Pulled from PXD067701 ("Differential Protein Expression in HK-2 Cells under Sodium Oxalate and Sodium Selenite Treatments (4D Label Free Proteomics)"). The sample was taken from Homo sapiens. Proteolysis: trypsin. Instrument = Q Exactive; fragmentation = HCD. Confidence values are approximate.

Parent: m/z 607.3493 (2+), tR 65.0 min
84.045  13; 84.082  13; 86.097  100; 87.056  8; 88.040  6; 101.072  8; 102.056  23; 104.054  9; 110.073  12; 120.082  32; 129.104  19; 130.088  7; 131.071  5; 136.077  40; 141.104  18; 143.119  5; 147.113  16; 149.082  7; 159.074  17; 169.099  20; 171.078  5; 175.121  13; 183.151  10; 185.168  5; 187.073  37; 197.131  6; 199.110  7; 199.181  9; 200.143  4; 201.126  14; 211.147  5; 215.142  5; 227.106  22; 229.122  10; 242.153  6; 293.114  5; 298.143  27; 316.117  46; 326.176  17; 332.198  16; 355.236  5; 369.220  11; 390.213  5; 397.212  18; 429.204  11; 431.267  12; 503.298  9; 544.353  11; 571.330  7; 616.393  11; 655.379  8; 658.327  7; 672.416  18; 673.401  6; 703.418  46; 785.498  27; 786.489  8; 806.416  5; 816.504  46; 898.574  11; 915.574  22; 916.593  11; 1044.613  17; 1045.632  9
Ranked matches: {"DAEIIQLVNAK": "99%"}
Modified residues: none; Bonds covered: 8 of 10; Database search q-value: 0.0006; Protein match: 3-hydroxy-3-methylglutaryl-coenzyme A reductase (HMGCR, P04035); Organism: Homo sapiens; Measured neutral mass: 1212.684 Da; Specificity: one end was not made by the enzyme; Residues whose order the peaks leave open: D1-A2, N9-A10
Labelled peaks:
* 84.045 = E-H2O immonium
* 84.082 = K-NH3 immonium
* 86.097 = L/I immonium
* 87.056 = N immonium
* 88.040 = a1
* 101.072 = Q immonium
* 102.056 = E immonium
* 129.104 = y1-H2O
* 130.088 = y1-NH3
* 147.113 = y1
* 187.073 = b2
* 200.143 = y2-H2O
* 201.126 = y2-NH3
* 316.117 = b3
* 332.198 = y3
* 355.236 = internal-IIQ
* 429.204 = b4
* 431.267 = y4
* 544.353 = y5
* 655.379 = y6-NH3
* 672.416 = y6
* 785.498 = y7
* 898.574 = y8